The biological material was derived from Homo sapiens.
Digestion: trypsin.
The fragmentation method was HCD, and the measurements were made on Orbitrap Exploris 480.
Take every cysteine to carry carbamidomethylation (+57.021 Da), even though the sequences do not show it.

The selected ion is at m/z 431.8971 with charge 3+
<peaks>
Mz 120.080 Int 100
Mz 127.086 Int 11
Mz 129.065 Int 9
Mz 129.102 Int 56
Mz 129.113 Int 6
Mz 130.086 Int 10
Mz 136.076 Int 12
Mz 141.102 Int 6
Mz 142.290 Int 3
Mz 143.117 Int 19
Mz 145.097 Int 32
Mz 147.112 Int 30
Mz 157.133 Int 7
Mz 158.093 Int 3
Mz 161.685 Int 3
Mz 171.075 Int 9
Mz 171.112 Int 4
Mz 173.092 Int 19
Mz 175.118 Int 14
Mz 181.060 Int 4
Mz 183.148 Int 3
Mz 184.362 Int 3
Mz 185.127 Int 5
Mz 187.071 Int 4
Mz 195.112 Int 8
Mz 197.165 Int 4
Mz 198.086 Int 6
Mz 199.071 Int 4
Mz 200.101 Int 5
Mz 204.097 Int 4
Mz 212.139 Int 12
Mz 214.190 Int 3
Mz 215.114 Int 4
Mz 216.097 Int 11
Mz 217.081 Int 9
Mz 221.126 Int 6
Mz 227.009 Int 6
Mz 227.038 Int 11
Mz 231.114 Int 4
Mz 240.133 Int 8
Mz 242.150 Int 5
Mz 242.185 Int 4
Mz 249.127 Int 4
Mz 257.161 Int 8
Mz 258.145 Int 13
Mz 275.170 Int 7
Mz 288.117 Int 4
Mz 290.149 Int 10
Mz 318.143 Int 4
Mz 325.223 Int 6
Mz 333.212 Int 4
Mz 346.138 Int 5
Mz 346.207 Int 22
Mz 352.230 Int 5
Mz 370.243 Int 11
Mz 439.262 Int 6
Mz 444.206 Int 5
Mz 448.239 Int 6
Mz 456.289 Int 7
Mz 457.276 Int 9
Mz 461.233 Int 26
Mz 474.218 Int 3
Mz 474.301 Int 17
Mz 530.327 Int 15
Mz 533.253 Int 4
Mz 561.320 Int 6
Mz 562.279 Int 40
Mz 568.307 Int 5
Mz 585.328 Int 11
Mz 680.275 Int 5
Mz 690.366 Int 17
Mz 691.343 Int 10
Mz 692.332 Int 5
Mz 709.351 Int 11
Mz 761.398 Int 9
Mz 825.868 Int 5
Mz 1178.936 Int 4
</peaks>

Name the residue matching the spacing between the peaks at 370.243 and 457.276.
For a gap of 87.033, the match is serine (S), with residue mass 87.032.

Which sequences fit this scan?
1. KIQSQFTDAQK - 0.99

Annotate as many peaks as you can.
mz,ion
147.11,y1
275.17,y2
346.21,y3
461.23,y4
562.28,y5
709.35,y6
242.19,b2
370.24,b3
457.28,b4
585.33,b5
129.10,y1-18
130.09,y1-17
257.16,y2-18
258.15,y2-17
444.21,y4-17
691.34,y6-18
352.23,b3-18
439.26,b4-18
568.31,b5-17
214.19,a2
187.07,internal DA
198.09,internal QS-18
199.07,internal TD-18
200.10,internal AQ
216.10,internal QS
217.08,internal TD
242.15,internal IQ
288.12,internal TDA
120.08,Imm-F

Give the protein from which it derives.
Desmoplakin (DSP, P15924), residues 607 to 617.

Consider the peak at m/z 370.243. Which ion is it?
The ion observed at m/z 370.243 is b3. It represents the first 3 residues (KIQ), charge 1+.